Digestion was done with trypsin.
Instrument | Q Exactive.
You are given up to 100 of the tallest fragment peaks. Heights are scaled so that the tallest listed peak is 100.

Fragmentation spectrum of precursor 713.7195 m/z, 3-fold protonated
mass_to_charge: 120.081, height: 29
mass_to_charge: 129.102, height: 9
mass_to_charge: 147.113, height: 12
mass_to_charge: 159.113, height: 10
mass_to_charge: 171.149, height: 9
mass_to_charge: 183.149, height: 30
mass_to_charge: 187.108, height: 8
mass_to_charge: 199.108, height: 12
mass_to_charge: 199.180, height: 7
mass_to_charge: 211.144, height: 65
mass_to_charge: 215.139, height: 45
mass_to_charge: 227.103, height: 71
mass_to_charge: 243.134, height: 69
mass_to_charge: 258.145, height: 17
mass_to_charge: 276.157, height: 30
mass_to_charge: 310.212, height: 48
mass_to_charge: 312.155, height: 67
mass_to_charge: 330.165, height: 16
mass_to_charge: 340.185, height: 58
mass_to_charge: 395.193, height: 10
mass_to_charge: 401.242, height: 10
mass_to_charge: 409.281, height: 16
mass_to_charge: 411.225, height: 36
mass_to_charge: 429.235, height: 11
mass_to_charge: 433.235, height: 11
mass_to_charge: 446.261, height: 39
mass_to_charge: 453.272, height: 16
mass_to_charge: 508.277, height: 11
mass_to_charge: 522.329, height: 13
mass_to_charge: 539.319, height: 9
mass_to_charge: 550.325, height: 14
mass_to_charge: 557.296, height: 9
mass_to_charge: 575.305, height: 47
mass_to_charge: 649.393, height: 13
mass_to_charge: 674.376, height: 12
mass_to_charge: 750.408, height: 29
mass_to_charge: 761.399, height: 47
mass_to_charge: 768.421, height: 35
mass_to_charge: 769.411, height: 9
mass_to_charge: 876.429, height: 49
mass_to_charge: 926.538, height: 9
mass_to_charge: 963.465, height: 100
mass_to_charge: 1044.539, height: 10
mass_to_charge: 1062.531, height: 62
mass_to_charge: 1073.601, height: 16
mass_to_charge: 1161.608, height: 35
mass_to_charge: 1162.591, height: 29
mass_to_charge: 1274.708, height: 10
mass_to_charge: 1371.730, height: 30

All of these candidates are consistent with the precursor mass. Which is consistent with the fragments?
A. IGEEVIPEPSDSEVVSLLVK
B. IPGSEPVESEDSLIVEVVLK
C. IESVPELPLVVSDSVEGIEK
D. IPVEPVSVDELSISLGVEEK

Option C. Matched fragment ions of the b and y series: 1 for A, 2 for B, 16 for C and 6 for D.

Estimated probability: 0.99
Matched peaks: 147.113 is y(1); 276.157 is y(2); 446.261 is y(4); 575.305 is y(5); 674.376 is y(6); 761.399 is y(7); 876.429 is y(8); 963.465 is y(9); 1062.531 is y(10); 1161.608 is y(11); 1274.708 is y(12); 1371.730 is y(13); 243.134 is b(2); 330.165 is b(3); 429.235 is b(4); 768.421 is b(7); 129.102 is y(1)-H2O; 258.145 is y(2)-H2O; 557.296 is y(5)-H2O; 1044.539 is y(10)-H2O; 312.155 is b(3)-H2O; 411.225 is b(4)-H2O; 508.277 is b(5)-H2O; 750.408 is b(7)-H2O; 215.139 is a(2); 401.242 is a(4); 159.113 is internal-SV-CO; 183.149 is internal-LP-CO; 187.108 is internal-SV; 199.108 is internal-PE-CO; 211.144 is internal-LP; 227.103 is internal-PE; 310.212 is internal-PLV; 340.185 is internal-PEL; 409.281 is internal-PLVV; 453.272 is internal-ELPL; 550.325 is internal-PELPL; 649.393 is internal-PELPLV